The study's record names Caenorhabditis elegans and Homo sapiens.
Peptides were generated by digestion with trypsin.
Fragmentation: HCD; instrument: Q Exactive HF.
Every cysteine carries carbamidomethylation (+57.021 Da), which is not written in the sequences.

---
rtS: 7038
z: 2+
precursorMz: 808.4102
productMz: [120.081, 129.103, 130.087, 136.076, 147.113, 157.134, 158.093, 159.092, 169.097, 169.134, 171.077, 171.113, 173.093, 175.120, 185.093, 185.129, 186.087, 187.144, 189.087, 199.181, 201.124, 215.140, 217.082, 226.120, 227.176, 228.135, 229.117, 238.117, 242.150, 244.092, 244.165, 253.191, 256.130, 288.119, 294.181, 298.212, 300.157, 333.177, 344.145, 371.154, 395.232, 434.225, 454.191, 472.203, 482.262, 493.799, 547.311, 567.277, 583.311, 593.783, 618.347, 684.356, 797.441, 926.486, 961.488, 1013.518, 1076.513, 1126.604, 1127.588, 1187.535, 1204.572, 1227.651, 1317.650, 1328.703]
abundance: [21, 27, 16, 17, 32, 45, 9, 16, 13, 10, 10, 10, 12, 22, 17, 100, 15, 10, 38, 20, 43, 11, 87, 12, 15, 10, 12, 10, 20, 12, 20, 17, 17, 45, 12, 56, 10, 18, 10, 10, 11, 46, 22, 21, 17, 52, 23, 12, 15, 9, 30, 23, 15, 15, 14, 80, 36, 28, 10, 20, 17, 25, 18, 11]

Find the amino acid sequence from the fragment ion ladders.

Precursor neutral mass is 1614.806 Da (m/z 808.4102, charge state 2+).

Stepping through the y ions from the C-terminus, beginning from water plus a proton (19.018):
y1 147.113: +128.095 = K
y2 294.181: +147.068 = F
y3 395.232: +101.051 = T
y4 482.262: +87.030 = S
y5 583.311: +101.049 = T
y6 684.356: +101.045 = T
y7 797.441: +113.085 = L/I
y8 926.486: +129.045 = E
y9 1013.518: +87.032 = S
y10 1126.604: +113.086 = L/I
y11 1227.651: +101.047 = T
y12 1328.703: +101.052 = T
Step from the final y ion to the whole peptide (MH+): 287.11 = a gap that could be T + W

Reading the b ions from the N-terminus, with a proton (1.007) as the start:
b2 217.082: +216.075 = a gap that could be D + T, or E + S
b3 288.119: +71.037 = A

Reading, N- to C-terminus: [216.075 Da]ATTLSELTTSTFK (unresolved stretches are given as masses). Mass does not tell L from I, so L stands for either.

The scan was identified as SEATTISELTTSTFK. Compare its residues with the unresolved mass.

Gap 216.075 -> SE (216.075)
Whole peptide: calculated 1614.799 Da, measured 1614.806.

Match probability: 99%
Identified fragments: 217.08 = b2, 1013.52 = y9, 288.12 = b3, 189.09 = a2, 147.11 = y1, 1126.60 = y10, 129.10 = y1-H2O, 1227.65 = y11, 684.36 = y6, 472.20 = b5-H2O, 120.08 = Imm-F, 482.26 = y4, 130.09 = y1-NH3, 583.31 = y5, 797.44 = y7, 926.49 = y8, 294.18 = y2, 1328.70 = y12, 395.23 = y3, 371.15 = b4-H2O